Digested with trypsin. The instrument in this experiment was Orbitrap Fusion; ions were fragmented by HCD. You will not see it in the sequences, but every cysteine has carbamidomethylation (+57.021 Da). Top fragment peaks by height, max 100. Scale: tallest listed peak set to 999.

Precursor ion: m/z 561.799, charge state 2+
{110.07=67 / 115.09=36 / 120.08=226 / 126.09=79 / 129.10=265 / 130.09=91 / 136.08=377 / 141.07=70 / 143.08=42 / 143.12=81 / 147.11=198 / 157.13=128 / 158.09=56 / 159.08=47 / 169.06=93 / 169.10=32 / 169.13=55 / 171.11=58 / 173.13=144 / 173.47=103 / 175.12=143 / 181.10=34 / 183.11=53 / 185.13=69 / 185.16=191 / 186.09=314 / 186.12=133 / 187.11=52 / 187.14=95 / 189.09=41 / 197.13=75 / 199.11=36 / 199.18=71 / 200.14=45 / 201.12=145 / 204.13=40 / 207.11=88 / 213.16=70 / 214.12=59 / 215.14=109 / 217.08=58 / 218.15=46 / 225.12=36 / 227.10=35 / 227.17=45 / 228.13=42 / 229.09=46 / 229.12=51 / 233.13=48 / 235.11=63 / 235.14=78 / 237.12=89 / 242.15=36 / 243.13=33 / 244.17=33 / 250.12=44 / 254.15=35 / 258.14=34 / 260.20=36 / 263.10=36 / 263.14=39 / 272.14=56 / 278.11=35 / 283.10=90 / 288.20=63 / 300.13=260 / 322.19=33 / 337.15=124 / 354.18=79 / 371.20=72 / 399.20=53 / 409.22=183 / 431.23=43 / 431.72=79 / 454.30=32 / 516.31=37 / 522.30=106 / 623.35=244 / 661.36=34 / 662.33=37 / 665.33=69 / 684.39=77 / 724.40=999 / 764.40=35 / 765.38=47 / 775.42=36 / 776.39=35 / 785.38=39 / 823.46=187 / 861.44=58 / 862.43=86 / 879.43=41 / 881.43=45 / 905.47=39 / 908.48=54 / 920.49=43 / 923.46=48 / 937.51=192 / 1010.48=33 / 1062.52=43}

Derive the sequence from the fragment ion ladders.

Precursor at m/z 561.799 and 2+, hence neutral mass 1121.583 Da.

Stepping through the y ions from the C-terminus, beginning from water plus a proton (19.018):
y1 175.12: +156.10 = R
y2 322.19: +147.07 = F
y3 409.22: +87.03 = S
y4 522.30: +113.08 = L/I
y5 623.35: +101.05 = T
y6 724.40: +101.05 = T
y7 823.46: +99.06 = V
y8 937.51: +114.05 = N
What is left from the last y ion to MH+: 185.08 = possibly A + N, or G + Q

b series read N-terminus first; origin at a proton (1.007):
b2 186.09: +185.08 = possibly A + N, or G + Q
b3 300.13: +114.04 = N
b4 399.20: +99.07 = V

Partial sequence: (185.08 Da)NVTTLSFR. Any L could be I.

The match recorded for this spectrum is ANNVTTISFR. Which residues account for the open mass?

AN weighs 185.080, for the gap of 185.08.
Its calculated mass is 1121.583 Da, and the precursor gives 1121.583.

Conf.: 99%
Labelled peaks:
724.40  y6
186.09  b2
300.13  b3
623.35  y5
120.08  imm. F
937.51  y8
823.46  y7
409.22  y3
175.12  y1
522.30  y4
169.06  b2-NH3
283.10  b3-NH3
371.20  a4
158.09  a2
272.14  a3
399.20  b4
920.49  y8-NH3
322.19  y2